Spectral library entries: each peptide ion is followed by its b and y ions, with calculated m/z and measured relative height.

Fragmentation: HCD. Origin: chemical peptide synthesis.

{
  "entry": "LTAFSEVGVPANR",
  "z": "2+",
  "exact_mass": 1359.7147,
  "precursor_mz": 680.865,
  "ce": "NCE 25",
  "peakList": [[175.119, 2, "y1"], [215.139, 9, "b2"], [286.176, 6, "b3"], [289.162, 2, "y2"], [360.199, 1, "y3"], [433.245, 8, "b4"], [457.252, 100, "y4"], [520.277, 4, "b5"], [538.280, 2, "y10 2+"], [556.320, 13, "y5"], [573.799, 2, "y11 2+"], [613.342, 79, "y6"], [624.323, 2, "y12 2+"], [649.319, 8, "b6"], [712.410, 36, "y7"], [748.388, 10, "b7"], [805.409, 8, "b8"], [841.453, 22, "y8"], [904.477, 13, "b9"], [928.485, 44, "y9"], [1075.553, 17, "y10"], [1146.590, 16, "y11"], [1247.638, 1, "y12"]]
}

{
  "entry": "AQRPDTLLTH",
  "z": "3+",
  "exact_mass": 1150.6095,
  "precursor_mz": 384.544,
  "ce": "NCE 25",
  "peakList": [[156.077, 100, "y1"], [178.606, 7, "b3 2+"], [185.608, 3, "y3 2+"], [200.103, 12, "b2"], [242.150, 6, "y4 2+"], [257.124, 54, "y2"], [284.646, 7, "b5 2+"], [335.169, 13, "b6 2+"], [356.204, 14, "b3"], [370.208, 75, "y3"], [391.711, 5, "b7 2+"], [398.714, 5, "y7 2+"], [448.253, 1, "b8 2+"], [476.764, 81, "y8 2+"], [483.293, 26, "y4"], [540.793, 87, "y9 2+"], [568.284, 32, "b5"], [584.340, 14, "y5"], [669.331, 50, "b6"], [699.367, 4, "y6"], [782.416, 11, "b7"], [796.420, 6, "y7"], [895.500, 1, "b8"]]
}

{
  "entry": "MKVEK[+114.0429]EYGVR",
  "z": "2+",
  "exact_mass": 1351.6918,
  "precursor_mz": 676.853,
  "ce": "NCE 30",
  "peakList": [[175.119, 9, "y1"], [260.143, 25, "b2"], [331.209, 11, "y3"], [359.211, 22, "b3"], [488.254, 5, "b4"], [494.272, 17, "y4"], [497.751, 2, "y7 2+"], [547.285, 8, "y8 2+"], [611.333, 45, "y9 2+"], [623.315, 15, "y5"], [730.392, 5, "b5"], [859.434, 3, "b6"], [865.453, 25, "y6"], [994.495, 63, "y7"], [1022.498, 2, "b7"], [1093.564, 100, "y8"], [1178.587, 4, "b9"], [1221.659, 6, "y9"]]
}

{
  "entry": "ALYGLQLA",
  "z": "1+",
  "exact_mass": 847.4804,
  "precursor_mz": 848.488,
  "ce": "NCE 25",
  "peakList": [[331.198, 28, "y3"], [348.192, 4, "b3"], [405.213, 18, "b4"], [444.282, 4, "y4"], [501.303, 8, "y5"], [518.297, 38, "b5"], [646.356, 77, "b6"], [664.366, 29, "y6"], [759.440, 100, "b7"]]
}

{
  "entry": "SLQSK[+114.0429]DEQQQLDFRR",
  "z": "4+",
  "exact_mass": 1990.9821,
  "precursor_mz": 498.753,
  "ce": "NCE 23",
  "peakList": [[175.119, 4, "y1"], [201.123, 49, "b2"], [239.648, 22, "y3 2+"], [329.182, 8, "b3"], [417.733, 11, "y6 2+"], [481.762, 20, "y7 2+"], [526.266, 13, "y11 3+"], [545.791, 21, "y8 2+"], [555.276, 100, "y12 3+"], [597.963, 75, "y13 3+"], [610.313, 21, "y9 2+"], [635.657, 8, "y14 3+"], [667.826, 28, "y10 2+"], [831.392, 5, "b13 2+"], [902.421, 5, "b7"]]
}

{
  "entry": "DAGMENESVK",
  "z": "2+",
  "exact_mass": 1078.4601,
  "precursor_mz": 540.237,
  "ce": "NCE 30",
  "peakList": [[147.113, 22, "y1"], [187.071, 43, "b2"], [244.093, 40, "b3"], [246.181, 5, "y2"], [333.213, 9, "y3"], [375.133, 5, "b4"], [418.695, 7, "y7 2+"], [447.205, 5, "y8 2+"], [462.256, 7, "y4"], [576.299, 25, "y5"], [705.341, 75, "y6"], [836.382, 33, "y7"], [893.403, 100, "y8"], [964.440, 3, "y9"]]
}

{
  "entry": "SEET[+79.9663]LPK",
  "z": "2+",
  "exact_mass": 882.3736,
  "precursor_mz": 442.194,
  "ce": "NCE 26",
  "peakList": [[147.113, 17, "y1"], [217.082, 100, "b2"], [244.166, 92, "y2"], [346.124, 5, "b3"], [357.250, 12, "y3"], [398.678, 2, "y6 2+"], [538.264, 4, "y4"], [667.306, 45, "y5"], [796.349, 12, "y6"]]
}

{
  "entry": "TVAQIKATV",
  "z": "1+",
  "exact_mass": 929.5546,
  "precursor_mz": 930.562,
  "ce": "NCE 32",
  "peakList": [[201.123, 63, "b2"], [272.160, 40, "b3"], [400.219, 100, "b4"], [418.266, 58, "y4"], [513.303, 42, "b5"], [531.350, 23, "y5"], [712.435, 66, "b7"], [813.483, 15, "b8"]]
}

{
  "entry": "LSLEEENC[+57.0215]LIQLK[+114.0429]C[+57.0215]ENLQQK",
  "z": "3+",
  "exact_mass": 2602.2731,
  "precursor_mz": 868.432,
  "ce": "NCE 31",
  "peakList": [[147.113, 22, "y1"], [201.123, 55, "b2"], [275.171, 23, "y2"], [403.230, 15, "y3"], [443.250, 9, "b4"], [516.314, 15, "y4"], [581.288, 18, "y8 2+"], [630.357, 17, "y5"], [637.830, 11, "y9 2+"], [701.859, 10, "y10 2+"], [759.400, 29, "y6"], [919.430, 100, "y7"], [975.409, 16, "b8"], [1088.493, 20, "b9"], [1145.544, 13, "y17 2+"], [1161.568, 68, "y8"], [1274.652, 45, "y9"], [1402.711, 67, "y10"], [1515.795, 27, "y11"]]
}

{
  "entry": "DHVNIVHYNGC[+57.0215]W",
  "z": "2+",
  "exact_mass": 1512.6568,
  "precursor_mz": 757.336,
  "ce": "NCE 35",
  "peakList": [[205.097, 9, "y1"], [253.093, 100, "b2"], [352.162, 31, "b3"], [365.128, 9, "y2"], [408.212, 7, "b7 2+"], [466.204, 15, "b4"], [489.743, 2, "b8 2+"], [536.192, 2, "y4"], [546.765, 3, "b9 2+"], [575.275, 5, "b10 2+"], [579.289, 16, "b5"], [655.291, 1, "b11 2+"], [678.357, 13, "b6"], [699.255, 3, "y5"], [699.822, 1, "y11 2+"], [815.416, 6, "b7"], [836.314, 13, "y6"], [935.383, 4, "y7"], [1048.467, 2, "y8"], [1092.522, 2, "b9"], [1149.544, 1, "b10"], [1162.510, 7, "y9"], [1261.578, 4, "y10"]]
}

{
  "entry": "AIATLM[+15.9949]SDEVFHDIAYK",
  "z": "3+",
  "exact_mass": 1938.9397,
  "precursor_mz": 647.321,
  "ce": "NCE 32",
  "peakList": [[147.113, 32, "y1"], [185.128, 100, "b2"], [256.166, 21, "b3"], [310.176, 38, "y2"], [357.213, 10, "b4"], [373.695, 6, "y6 2+"], [381.213, 31, "y3"], [447.229, 5, "y7 2+"], [494.297, 21, "y4"], [496.764, 4, "y8 2+"], [561.285, 4, "y9 2+"], [609.324, 22, "y5"], [618.798, 5, "y10 2+"], [662.314, 26, "y11 2+"], [735.832, 49, "y12 2+"], [746.383, 28, "y6"], [792.374, 26, "y13 2+"], [815.893, 2, "b15 2+"], [842.898, 19, "y14 2+"], [878.417, 30, "y15 2+"], [893.452, 36, "y7"], [992.520, 13, "y8"], [1121.563, 10, "y9"], [1236.589, 10, "y10"], [1323.622, 24, "y11"], [1446.657, 3, "b13"], [1470.657, 6, "y12"]]
}

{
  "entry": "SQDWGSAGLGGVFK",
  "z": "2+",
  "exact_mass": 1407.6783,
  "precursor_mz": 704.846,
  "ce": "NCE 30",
  "peakList": [[147.113, 12, "y1"], [216.098, 60, "b2"], [294.181, 16, "y2"], [331.125, 76, "b3"], [393.250, 3, "y3"], [450.271, 9, "y4"], [507.293, 24, "y5"], [517.204, 8, "b4"], [574.226, 6, "b5"], [620.377, 8, "y6"], [661.258, 3, "b6"], [677.398, 34, "y7"], [748.435, 23, "y8"], [835.467, 29, "y9"], [892.489, 100, "y10"], [1078.568, 37, "y11"], [1193.595, 52, "y12"]]
}